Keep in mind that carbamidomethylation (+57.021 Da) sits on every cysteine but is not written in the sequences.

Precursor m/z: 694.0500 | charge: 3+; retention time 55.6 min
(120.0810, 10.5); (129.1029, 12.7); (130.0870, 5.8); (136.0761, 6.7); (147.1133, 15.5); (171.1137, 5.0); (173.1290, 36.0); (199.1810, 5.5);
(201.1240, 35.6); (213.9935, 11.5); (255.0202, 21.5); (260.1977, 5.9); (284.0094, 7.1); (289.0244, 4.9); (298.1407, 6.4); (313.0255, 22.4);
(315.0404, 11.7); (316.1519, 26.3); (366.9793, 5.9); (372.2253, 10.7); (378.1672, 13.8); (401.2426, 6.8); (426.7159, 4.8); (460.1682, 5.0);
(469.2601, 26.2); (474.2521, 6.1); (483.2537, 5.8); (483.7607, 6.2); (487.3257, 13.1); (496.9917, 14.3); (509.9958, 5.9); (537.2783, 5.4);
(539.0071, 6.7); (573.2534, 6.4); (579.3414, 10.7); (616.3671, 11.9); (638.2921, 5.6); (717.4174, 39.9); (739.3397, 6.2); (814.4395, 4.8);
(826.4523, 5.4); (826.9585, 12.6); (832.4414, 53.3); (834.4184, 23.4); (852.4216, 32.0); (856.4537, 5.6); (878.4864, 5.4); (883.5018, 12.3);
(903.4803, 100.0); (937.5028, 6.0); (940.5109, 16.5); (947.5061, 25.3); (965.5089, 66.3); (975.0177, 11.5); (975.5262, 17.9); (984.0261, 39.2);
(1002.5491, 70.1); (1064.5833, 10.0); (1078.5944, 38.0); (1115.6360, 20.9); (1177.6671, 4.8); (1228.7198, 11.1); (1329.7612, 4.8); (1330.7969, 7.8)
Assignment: ISDLGQHTLIVADTENLLK (99%)
Elemental formula: C91H154N24O31 | Calculated monoisotopic mass: 2079.1212 Da | Error: +3.4 ppm | Bond coverage: 15 of 18 | Protein match: Dolichyl-diphosphooligosaccharide--protein glycosyltransferase 48 kDa subunit (DDOST, P39656) | Position in protein: 164-182 | Taxon: Homo sapiens | Measured neutral mass: 2079.128 Da | Stretches of unproven order: G5-H7, N16-L17
Fragment assignments: [(147.11, "y1"), (260.20, "y2"), (487.33, "y4"), (616.37, "y5"), (717.42, "y6"), (832.44, "y7"), (903.48, "y8"), (1002.55, "y9"), (1115.64, "y10"), (1228.72, "y11"), (1329.76, "y12"), (826.45, "y15(2+)"), (940.51, "y17(2+)"), (984.03, "y18(2+)"), (201.12, "b2"), (316.15, "b3"), (852.42, "b8"), (426.72, "b8(2+)"), (965.51, "b9"), (483.25, "b9(2+)"), (1078.59, "b10"), (1177.67, "b11"), (129.10, "y1-H2O"), (130.09, "y1-NH3"), (814.44, "y7-H2O"), (975.02, "y18-H2O(2+)"), (975.53, "y18-NH3(2+)"), (298.14, "b3-H2O"), (834.42, "b8-H2O"), (947.51, "b9-H2O"), (474.25, "b9-H2O(2+)"), (173.13, "a2"), (171.11, "int LG"), (460.17, "int DTEN")]

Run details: The sample material stems from Homo sapiens. For these spectra the fragmentation method was HCD.